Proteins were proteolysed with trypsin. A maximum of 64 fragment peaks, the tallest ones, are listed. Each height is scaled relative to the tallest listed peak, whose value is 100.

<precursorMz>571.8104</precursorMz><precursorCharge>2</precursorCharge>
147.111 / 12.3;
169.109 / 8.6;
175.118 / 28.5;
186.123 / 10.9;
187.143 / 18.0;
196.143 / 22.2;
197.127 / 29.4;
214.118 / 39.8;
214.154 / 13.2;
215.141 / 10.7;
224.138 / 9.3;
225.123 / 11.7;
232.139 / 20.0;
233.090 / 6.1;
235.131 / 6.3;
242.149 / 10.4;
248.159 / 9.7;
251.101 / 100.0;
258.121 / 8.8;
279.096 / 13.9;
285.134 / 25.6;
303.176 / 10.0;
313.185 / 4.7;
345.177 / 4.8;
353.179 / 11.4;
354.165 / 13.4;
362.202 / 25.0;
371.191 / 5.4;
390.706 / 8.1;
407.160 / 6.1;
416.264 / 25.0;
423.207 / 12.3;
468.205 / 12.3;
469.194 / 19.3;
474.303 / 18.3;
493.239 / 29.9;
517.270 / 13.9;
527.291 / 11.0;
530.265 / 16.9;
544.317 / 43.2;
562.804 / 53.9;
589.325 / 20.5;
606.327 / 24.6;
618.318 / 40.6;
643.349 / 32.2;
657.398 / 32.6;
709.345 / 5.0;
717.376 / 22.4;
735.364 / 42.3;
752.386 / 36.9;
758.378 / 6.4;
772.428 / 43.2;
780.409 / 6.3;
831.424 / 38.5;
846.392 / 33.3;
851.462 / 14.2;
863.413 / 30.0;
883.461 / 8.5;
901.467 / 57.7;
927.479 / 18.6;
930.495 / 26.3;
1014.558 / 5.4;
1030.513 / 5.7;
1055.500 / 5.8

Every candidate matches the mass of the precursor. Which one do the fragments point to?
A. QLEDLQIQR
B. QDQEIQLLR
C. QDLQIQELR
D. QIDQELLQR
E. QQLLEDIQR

A fits best.

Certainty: very strong
Marked peaks:
ion	m/z
y1+ +R	175.12
y2+ +Q	303.18
y3+ +I	416.26
y4+ +Q	544.32
y5+ +L	657.40
y6+ +D	772.43
y7+ +E	901.47
y8+ +L	1014.56
b2+ +QL	242.15
b3+ +E	371.19
y4-NH3+	527.29
y7-H2O+	883.46
b2-H2O+	224.14
b2-NH3+	225.12
b3-H2O+	353.18
b3-NH3+	354.17
b4-H2O+	468.21
b4-NH3+	469.19
b6-H2O+	709.35
a2+	214.15
prec-H2O++	562.80